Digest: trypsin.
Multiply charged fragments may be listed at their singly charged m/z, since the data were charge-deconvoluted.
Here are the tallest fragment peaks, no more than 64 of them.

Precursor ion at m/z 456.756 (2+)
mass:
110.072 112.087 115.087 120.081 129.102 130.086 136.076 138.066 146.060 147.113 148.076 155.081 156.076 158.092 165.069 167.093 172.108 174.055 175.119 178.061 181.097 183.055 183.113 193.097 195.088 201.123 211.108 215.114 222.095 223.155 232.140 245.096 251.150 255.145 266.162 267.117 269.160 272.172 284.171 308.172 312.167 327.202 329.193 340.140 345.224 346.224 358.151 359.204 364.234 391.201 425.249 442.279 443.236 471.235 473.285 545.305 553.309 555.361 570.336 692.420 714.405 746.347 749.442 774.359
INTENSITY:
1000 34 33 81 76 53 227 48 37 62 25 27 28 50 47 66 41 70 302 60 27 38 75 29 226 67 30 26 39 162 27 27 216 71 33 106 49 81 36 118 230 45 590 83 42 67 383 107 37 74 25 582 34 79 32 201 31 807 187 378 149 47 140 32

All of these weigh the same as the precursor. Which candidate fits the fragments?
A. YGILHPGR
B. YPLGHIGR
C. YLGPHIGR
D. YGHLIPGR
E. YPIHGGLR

D, YGHLIPGR.

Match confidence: secure
Peaks accounted for: y1 175.119; y2 232.140; y3 329.193; y4 442.279; y5 555.361; y6 692.420; y7 749.442; b3 358.151; b4 471.235; y1-NH3 158.092; y2-NH3 215.114; y3-NH3 312.167; y4-NH3 425.249; b3-H2O 340.140; a2 193.097; PG internal 155.081; GH-CO internal 167.093; GH internal 195.088; HL-CO internal 223.155; HL internal 251.150; GHL internal 308.172; HLI internal 364.234; Imm-H 110.072; Imm-R-NH3 112.087; Imm-Y 136.076